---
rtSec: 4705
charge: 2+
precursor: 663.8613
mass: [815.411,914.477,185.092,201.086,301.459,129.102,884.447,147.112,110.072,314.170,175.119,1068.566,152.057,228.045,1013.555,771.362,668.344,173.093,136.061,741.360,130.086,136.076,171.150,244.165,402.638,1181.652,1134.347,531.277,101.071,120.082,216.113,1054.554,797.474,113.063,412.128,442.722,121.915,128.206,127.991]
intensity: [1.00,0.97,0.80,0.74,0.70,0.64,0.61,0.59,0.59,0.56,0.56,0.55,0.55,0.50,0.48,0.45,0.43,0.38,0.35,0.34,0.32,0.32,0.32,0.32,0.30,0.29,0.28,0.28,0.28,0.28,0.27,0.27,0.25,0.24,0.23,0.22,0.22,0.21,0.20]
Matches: {"EALVVFHENIR": 0.99}
Modifications: none | Mass error: -0.9 ppm | Intensity explained: 35% | Bond coverage: 6 of 10 | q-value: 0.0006
Peak labels: 175.12 = y1 +R; 668.34 = y5; 815.41 = y6 +F; 914.48 = y7 +V; 1013.56 = y8 +V; 201.09 = b2 +EA; 314.17 = b3 +L; 173.09 = a2; 110.07 = imm. H; 120.08 = imm. F

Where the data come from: Sample species: Sus scrofa domesticus. The digest was prepared with trypsin. Spectra from Q Exactive HF, fragmentation method HCD.